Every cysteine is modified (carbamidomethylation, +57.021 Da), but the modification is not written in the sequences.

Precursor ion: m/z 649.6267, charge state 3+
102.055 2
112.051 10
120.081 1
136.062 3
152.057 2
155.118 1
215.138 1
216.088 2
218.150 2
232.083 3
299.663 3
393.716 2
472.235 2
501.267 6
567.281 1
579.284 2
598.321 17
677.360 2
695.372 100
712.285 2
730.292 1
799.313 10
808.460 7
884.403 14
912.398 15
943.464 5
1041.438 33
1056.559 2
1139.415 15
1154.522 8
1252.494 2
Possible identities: {"RTSAS[Phospho]FS[Phospho]IELPPPGEAK": "45%", "RTS[Phospho]ASFS[Phospho]IELPPPGEAK": "15%", "RT[Phospho]S[Phospho]ASFSIELPPPGEAK": "15%", "RT[Phospho]SASFS[Phospho]IELPPPGEAK": "10%", "something else": "15%"}
Protein match: G-protein coupled receptors family 1 profile domain-containing protein (A0A913X7H3)
Identified fragments under the best match:
695.372	y7
1041.438	b9-98
598.321	y6
912.398	b8-98
1139.415	b9
799.313	b7-98
1154.522	b10-98
808.460	y8
501.267	y5
299.663	y6^2
1252.494	b10
102.055	immonium E
218.150	y2
712.285	b6-18
677.360	y7-18
120.081	immonium F
730.292	b6

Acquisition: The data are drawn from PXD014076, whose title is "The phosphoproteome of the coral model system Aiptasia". Sample origin: Exaiptasia diaphana. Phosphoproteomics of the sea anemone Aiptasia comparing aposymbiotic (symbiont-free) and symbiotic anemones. Sample conditions: material: whole anemones; extract: TiO2 phosphopeptide enrichment after high pH fractionation. Enzymatic digestion was performed using trypsin. Fragment m/z values are singly charged equivalents where a charge could be assigned, and as recorded otherwise.